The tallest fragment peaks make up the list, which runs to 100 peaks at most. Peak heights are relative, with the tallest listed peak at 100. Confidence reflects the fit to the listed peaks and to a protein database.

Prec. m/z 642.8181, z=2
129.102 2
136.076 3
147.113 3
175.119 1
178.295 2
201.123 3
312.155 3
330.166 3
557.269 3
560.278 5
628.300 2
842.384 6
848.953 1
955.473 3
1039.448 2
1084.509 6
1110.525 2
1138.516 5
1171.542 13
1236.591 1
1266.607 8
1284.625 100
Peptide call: LSEIDVSSEGVK and a sodium ion in place of a proton (+21.982 Da), position not fixed by the fragments, probability 0.90
Organism: Homo sapiens
Neutral mass: 1283.622 Da
Fragment assignments:
129.10,y1-H2O
147.11,y1
201.12,b2
312.16,b3-H2O
330.17,b3
842.38,y8
955.47,y9
1039.45,b10
1084.51,y10
1110.53,a11
1138.52,b11
1171.54,y11
1284.63,p

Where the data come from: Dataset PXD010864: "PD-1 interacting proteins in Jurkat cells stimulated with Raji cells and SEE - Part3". Taxonomy: Homo sapiens. Conditions of this sample: strain: Jurkat T cells with Raji B cells; material: cell lysate; extract: Strep-Tactin affinity purification of PD-1 complexes. The digest was prepared with trypsin. Instrument = Orbitrap Fusion Lumos. Peaks come from MaxQuant's processed lists, in which most multiply charged fragments are given as 1+.